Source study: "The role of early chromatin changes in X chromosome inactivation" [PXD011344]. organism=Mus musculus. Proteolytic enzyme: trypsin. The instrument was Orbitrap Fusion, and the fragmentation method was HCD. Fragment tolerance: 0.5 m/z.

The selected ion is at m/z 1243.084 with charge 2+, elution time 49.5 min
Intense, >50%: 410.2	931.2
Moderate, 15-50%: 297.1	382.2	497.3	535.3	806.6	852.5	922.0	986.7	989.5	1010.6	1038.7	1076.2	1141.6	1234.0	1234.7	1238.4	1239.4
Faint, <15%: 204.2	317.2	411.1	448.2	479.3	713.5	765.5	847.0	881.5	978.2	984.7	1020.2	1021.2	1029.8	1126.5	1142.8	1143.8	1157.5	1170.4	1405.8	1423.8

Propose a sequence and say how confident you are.
(pyro)-QNAISQPASGSTFSHHSMVSMLGK
Assignment confidence: 0.99

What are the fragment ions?
m/z 204.2: y(2)
m/z 297.1: b(3)
m/z 317.2: y(3)
m/z 382.2: a(4)
m/z 410.2: b(4)
m/z 411.1: b(4) isotope
m/z 448.2: y(4)
m/z 479.3: b(5)-18
m/z 497.3: b(5)
m/z 535.3: y(5)
m/z 765.5: y(7)
m/z 847.0: y(16)^2
m/z 852.5: y(8)
m/z 922.0: y(18)-18^2
m/z 931.2: y(18)^2
m/z 989.5: y(9)
m/z 1038.7: y(20)^2
m/z 1126.5: y(10)
m/z 1141.6: b(22)^2
m/z 1234.0: p-18^2

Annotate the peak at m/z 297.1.
The peak at m/z 297.1 is the ion b(3), which here means the first 3 residues (QNA), charge 1+.

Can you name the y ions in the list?
y2, y3, y4, y5, y7, y8, y9, y10, y16, y18 and y20.

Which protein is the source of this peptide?
Ubiquitin-associated protein 2-like (Ubap2l, Q80X50), residues 341 to 364; it is shared, with other genes numbering 1.

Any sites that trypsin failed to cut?
Zero.